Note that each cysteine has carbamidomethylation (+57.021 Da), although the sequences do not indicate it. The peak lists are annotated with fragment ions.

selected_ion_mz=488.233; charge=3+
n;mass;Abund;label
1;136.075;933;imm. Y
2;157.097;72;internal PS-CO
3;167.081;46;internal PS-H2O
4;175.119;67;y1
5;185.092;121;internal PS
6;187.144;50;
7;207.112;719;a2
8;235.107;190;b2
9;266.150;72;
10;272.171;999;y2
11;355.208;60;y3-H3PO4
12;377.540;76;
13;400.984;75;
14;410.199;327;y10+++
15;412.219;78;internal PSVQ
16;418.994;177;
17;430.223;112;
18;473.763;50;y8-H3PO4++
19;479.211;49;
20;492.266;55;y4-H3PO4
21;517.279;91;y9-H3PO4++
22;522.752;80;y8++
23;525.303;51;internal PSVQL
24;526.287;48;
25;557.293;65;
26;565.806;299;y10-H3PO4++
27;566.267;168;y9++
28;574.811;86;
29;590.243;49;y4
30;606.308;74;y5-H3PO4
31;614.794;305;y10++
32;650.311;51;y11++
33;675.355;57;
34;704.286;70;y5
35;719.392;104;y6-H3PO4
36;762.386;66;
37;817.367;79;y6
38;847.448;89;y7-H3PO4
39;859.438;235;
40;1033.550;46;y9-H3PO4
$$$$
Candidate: YAPSVQLNHT(ph)PR
Conf.: 99%
Other candidates: -
Modifications: phosphorylation on T10
Calculated monoisotopic mass: 1461.6766 Da
Cleavages seen: 9 of 11
Neutral mass: 1461.677 Da
Order not fixed by the main ion series: V5-Q6, H9-T10

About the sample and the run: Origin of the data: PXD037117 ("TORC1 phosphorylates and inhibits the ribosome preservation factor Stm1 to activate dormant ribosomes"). The study's record names Saccharomyces cerevisiae and Homo sapiens. The sample: extract: phosphopeptides (Fe(III)-IMAC enrichment). The spectra were recorded on Orbitrap Fusion Lumos.